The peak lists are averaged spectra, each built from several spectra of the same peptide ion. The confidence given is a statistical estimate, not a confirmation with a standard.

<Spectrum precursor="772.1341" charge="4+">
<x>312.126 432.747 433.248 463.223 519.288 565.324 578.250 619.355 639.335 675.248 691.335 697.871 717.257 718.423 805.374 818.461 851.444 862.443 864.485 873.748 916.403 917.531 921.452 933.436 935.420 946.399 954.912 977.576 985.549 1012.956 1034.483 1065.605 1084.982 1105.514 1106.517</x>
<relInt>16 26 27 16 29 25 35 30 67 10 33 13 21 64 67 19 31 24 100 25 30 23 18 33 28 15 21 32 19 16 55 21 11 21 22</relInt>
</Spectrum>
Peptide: TVPPAVPGVVFLSGGQSEEEATQNLDAMNK
P(correct): 90%
Modified residues: none
Calculated monoisotopic mass: 3084.5074 Da
Bonds covered: 11 of 29
Order taken from the database: T1-V6, P7-V9, F11-L12, S13-E20, A27-K30
Fragment ions: 463.223: y4, 519.288: PPAVPG internal, 565.324: b6, 578.250: y5, 691.335: y6, 805.374: y7, 818.461: b9, 916.403: y8-17, 917.531: b10, 933.436: y8, 946.399: y18-17^2, 954.912: y18^2, 1034.483: y9, 1084.982: y20^2, 1105.514: y10, 1106.517: y10+i

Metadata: Origin (species): Zea mays. Fragmentation method: CID.